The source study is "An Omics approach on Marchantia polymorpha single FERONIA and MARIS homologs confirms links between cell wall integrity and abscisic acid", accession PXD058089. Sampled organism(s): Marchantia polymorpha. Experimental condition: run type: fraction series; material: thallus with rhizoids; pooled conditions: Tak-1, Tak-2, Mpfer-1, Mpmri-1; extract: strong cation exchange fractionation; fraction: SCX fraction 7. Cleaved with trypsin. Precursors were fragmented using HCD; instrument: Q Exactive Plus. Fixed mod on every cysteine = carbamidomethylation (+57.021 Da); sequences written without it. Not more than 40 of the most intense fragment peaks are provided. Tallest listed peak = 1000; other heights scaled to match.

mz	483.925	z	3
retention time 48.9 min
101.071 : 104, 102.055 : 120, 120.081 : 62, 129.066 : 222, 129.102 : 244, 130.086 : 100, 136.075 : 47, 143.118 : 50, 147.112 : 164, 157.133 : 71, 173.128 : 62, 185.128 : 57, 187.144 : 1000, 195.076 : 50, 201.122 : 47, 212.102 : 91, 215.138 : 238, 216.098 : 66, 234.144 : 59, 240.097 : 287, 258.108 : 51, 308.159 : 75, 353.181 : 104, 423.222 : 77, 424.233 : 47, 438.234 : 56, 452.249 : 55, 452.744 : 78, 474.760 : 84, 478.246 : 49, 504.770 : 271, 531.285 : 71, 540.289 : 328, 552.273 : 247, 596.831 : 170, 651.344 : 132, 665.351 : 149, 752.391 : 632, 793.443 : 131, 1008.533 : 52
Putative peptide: EQLASQKLEFEK 99%
Mods: none | Calculated monoisotopic mass: 1448.7511 Da | Backbone bonds with an ion: 7 of 11 | Precursor neutral mass: 1448.753 Da | Residues the ladder does not order: E1-Q2, S5-Q6, L8-E9, F10-E11
Assignments: [(101.071, "Q immonium"), (102.055, "a1"), (120.081, "F immonium"), (129.102, "y1-H2O"), (130.086, "y1-NH3"), (147.112, "y1"), (157.133, "int(LA-CO)"), (185.128, "int(LA)"), (216.098, "int(SQ)"), (240.097, "b2-H2O"), (258.108, "b2"), (353.181, "b3-H2O"), (423.222, "y3"), (452.249, "y7-H2O^2"), (452.744, "y7-NH3^2"), (478.246, "p-NH3^3"), (504.770, "y8^2"), (531.285, "y9-H2O^2"), (540.289, "y9^2"), (596.831, "y10^2"), (665.351, "y5"), (793.443, "y6"), (1008.533, "y8")]